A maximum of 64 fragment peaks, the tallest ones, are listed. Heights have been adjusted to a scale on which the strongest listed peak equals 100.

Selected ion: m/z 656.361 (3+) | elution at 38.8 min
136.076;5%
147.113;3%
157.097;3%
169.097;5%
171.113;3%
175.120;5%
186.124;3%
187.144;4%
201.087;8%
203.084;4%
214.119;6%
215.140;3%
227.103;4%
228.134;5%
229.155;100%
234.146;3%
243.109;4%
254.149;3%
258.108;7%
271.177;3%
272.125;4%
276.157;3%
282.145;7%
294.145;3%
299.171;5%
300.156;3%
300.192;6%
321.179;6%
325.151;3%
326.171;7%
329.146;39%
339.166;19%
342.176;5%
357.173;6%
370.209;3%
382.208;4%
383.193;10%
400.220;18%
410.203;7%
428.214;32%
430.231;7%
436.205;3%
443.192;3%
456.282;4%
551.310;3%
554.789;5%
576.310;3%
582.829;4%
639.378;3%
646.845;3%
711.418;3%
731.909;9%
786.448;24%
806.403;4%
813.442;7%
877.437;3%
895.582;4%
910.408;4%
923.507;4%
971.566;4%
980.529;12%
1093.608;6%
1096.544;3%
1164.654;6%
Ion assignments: 175.120 = y1, 576.310 = y6, 786.448 = y8, 923.507 = y9, 980.529 = y10, 1093.608 = y11, 1164.654 = y12, 582.829 = y12^2, 731.909 = y16^2, 813.442 = y17^2, 214.119 = b2, 342.176 = b3, 325.151 = b3-NH3, 186.124 = a2, 299.171 = int. GGAI, 136.076 = imm(Y)
Top hit: VNQYGGAIALGHPLASSGVR (probable, 90%)
Modified residues: none | Formula: C86H139N27O26 | Monoisotopic mass: 1966.0385 Da

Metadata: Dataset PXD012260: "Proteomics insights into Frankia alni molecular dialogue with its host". The sample comes from Frankia alni ACN14a. Recorded for this sample: strain: ACN14a. For digestion, trypsin was used. The mass spectrometer was Q Exactive.